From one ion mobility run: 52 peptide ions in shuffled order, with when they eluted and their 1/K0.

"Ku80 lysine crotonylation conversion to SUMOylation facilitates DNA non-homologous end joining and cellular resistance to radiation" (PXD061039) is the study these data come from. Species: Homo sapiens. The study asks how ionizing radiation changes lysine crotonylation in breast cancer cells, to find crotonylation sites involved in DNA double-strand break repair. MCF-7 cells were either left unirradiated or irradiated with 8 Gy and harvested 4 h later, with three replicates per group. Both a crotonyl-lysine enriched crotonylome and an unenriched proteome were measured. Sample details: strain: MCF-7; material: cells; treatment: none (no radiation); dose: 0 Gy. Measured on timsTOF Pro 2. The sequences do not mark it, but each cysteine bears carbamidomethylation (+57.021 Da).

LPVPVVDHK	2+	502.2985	21.3	0.850
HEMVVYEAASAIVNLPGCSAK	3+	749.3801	61.5	1.048
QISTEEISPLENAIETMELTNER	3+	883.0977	80.1	1.072
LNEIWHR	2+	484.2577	12.6	0.834
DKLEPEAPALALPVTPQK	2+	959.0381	49.2	1.164
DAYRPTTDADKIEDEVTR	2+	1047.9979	26.4	1.165
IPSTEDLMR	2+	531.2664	27.0	0.853
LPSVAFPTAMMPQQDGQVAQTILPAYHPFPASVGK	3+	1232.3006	79.2	1.148
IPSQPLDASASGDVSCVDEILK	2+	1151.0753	60.6	1.277
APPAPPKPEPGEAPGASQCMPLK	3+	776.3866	26.7	0.963
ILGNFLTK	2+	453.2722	36.4	0.809
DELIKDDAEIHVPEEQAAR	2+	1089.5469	33.0	1.225
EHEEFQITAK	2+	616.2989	11.4	0.932
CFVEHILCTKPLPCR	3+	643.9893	36.4	0.902
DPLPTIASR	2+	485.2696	25.2	0.820
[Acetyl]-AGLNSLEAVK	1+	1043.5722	43.8	1.214
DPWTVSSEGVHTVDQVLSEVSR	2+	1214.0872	78.9	1.324
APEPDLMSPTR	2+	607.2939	22.2	0.900
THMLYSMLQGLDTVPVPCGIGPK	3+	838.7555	75.6	0.966
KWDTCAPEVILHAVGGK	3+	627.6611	48.5	0.897
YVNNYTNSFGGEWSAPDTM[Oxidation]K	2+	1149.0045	42.2	1.240
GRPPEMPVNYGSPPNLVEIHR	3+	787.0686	40.6	0.946
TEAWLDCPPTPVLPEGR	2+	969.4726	57.5	1.176
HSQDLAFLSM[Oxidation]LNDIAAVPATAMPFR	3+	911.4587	82.0	1.016
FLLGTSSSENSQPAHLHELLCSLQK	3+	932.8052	56.8	1.154
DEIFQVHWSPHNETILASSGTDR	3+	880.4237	51.5	0.995
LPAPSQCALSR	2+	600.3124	16.6	0.932
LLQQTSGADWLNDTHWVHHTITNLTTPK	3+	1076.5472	57.5	1.154
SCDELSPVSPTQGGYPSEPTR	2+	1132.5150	32.3	1.215
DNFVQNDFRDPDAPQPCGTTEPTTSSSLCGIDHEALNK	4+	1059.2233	47.6	1.116
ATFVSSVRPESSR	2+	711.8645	10.9	1.017
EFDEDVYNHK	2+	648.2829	11.6	0.947
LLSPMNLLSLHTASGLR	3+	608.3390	67.6	0.859
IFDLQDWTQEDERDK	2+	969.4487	48.9	1.173
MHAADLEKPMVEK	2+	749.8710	11.9	1.052
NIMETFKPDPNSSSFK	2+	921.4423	36.1	1.129
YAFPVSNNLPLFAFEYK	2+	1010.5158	81.8	1.227
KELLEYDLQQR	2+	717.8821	25.0	0.996
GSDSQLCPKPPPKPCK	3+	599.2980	6.5	0.835
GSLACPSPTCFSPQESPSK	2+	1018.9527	30.2	1.143
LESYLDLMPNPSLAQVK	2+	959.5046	71.2	1.166
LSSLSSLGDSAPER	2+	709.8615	26.1	1.036
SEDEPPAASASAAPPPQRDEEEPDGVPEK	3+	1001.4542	19.0	1.033
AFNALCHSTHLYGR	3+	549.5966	17.5	0.869
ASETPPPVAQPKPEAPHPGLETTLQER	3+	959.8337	29.0	1.081
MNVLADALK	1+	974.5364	37.3	1.060
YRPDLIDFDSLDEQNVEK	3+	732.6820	53.5	0.895
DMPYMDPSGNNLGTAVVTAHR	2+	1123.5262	46.6	1.254
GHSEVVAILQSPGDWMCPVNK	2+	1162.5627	61.9	1.253
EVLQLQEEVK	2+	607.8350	28.8	0.947
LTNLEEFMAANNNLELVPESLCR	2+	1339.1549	80.0	1.352
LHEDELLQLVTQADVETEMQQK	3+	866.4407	72.3	0.987